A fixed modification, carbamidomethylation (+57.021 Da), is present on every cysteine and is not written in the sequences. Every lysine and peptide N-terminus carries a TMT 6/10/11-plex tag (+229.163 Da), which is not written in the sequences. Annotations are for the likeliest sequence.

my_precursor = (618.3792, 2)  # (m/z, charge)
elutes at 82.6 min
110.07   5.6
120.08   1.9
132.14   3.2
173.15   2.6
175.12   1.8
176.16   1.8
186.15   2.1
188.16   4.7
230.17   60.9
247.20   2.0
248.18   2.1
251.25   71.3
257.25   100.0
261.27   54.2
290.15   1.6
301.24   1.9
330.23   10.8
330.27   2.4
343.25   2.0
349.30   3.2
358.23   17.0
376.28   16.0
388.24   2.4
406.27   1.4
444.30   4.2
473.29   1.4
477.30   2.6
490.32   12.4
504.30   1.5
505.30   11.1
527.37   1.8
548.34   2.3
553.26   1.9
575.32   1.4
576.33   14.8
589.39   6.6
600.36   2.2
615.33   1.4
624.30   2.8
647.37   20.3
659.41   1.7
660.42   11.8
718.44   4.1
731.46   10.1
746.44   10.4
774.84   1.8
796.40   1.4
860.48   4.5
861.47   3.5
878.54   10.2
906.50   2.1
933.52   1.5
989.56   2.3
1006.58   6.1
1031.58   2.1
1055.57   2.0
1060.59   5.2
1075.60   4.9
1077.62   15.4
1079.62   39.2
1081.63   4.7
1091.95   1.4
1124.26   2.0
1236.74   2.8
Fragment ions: y1+ +K = 376.28, y2+ +N = 490.32, y3+ +V = 589.39, y4+ +A = 660.42, y5+ +A = 731.46, y6+ +F = 878.54, b1+ +Q = 358.23, b2+ +F = 505.30, b3+ +A = 576.33, b4+ +A = 647.37, b5+ +V = 746.44, b6+ +N = 860.48, y2-NH3+ = 473.29, a1+ = 330.23, a2+ = 477.30, a3+ = 548.34, FAA internal = 290.15, immonium F = 120.08, cleaved tag = 230.17
Candidate: QFAAVNK, firm
PTMs: only the fixed ones
Backbone bonds with an ion: 6 of 6
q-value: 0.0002
Order not fixed by the main ion series: none

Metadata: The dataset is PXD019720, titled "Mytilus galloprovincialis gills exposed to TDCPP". Sample species: Mytilus galloprovincialis. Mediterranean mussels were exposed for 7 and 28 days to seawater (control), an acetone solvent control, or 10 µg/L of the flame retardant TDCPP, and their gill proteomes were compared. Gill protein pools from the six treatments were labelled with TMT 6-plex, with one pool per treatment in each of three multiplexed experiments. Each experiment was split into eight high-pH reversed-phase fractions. Conditions of this sample: run type: fraction series; material: gills; mixed conditions: control, solvent control (acetone) and TDCPP 10 µg/L at 7 and 28 days; extract: high pH reversed-phase peptide fraction; fraction: fraction 7. Protease for the digest: trypsin. For these measurements the instrument was LTQ Orbitrap Elite.